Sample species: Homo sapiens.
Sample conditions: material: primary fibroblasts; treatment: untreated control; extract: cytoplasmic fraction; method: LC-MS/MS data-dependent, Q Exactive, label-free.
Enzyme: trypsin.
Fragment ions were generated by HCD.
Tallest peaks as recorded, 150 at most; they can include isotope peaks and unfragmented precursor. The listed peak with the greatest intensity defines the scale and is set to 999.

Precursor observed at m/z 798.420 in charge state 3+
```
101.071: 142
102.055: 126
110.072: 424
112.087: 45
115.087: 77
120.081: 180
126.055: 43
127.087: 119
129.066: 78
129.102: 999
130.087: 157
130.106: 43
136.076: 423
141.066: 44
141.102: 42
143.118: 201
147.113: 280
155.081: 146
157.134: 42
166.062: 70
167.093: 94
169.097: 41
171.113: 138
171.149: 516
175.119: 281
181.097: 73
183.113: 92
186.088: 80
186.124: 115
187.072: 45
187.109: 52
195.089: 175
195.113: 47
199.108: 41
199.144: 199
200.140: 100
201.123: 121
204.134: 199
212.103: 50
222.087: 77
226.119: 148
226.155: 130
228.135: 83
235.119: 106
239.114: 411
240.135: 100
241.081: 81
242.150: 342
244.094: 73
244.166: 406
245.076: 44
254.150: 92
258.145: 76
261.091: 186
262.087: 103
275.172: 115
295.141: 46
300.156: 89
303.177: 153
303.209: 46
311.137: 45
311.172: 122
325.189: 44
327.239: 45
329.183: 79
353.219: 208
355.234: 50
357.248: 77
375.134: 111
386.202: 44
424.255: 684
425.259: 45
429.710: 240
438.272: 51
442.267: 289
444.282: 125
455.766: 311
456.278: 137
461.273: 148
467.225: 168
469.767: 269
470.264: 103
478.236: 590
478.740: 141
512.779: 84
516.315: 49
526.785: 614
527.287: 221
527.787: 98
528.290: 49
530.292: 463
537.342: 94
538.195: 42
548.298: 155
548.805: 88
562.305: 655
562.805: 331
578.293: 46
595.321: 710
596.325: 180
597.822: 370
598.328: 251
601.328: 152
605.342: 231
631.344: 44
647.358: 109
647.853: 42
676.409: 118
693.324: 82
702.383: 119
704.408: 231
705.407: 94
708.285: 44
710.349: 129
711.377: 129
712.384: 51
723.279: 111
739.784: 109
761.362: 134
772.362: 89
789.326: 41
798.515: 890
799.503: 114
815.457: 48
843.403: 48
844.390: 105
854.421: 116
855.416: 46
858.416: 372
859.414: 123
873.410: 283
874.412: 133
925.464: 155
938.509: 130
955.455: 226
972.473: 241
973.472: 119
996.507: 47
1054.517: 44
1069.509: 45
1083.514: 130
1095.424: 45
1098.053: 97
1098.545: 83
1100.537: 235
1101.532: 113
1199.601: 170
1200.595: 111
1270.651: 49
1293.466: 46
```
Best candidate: VVSYRVPHNAAVQVYDYREK
Certainty: 99%
Calculated mass: 2392.2288 Da | Explained intensity: 48% | Bond coverage: 13 of 19 | Observed mass: 2392.238 Da | Residues whose order the peaks leave open: S3-R5, P7-H8, Y17-E19
Interpreted peaks:
y1 +K 147.11
y4 +YRE 595.32
y5 +D 710.35
y6 +Y 873.41
y7 +V 972.47
y8 +Q 1100.54
y9 +V 1199.60
y10 +A 1270.65
y18^2+ 1098.05
b2 +VV 199.14
b5 +SYR 605.34
b5^2+ 303.18
b6 +V 704.41
b8^2+ +PH 469.77
b9^2+ +N 526.79
b10^2+ +A 562.31
b11^2+ +A 597.82
b12^2+ +V 647.36
y1-18 129.10
y1-17 130.09
y2-18 258.15
y4-17 578.29
y5-17 693.32
y7-17 955.46
y8-17 1083.51
b13-18^2+ 702.38
a2 171.15
internal AV-28 143.12
internal VS-18 169.10
internal AV 171.11
internal NA 186.09
internal VS 187.11
internal VQ-28 200.14
internal VQ 228.14
internal PH 235.12
internal AAV 242.15
immonium Q 101.07
immonium E 102.06
immonium H 110.07
immonium R-17 112.09
immonium Y 136.08
y1-18 isotope 130.11
b8^2+ isotope 470.26
b9^2+ isotope 527.29
b9^2+ 2nd isotope 527.79
b9^2+ 3rd isotope 528.29
b10^2+ isotope 562.81
y4 isotope 596.33
b11^2+ isotope 598.33
b6 isotope 705.41
y6 isotope 874.41
y7 isotope 973.47
y8 isotope 1101.53
y9 isotope 1200.60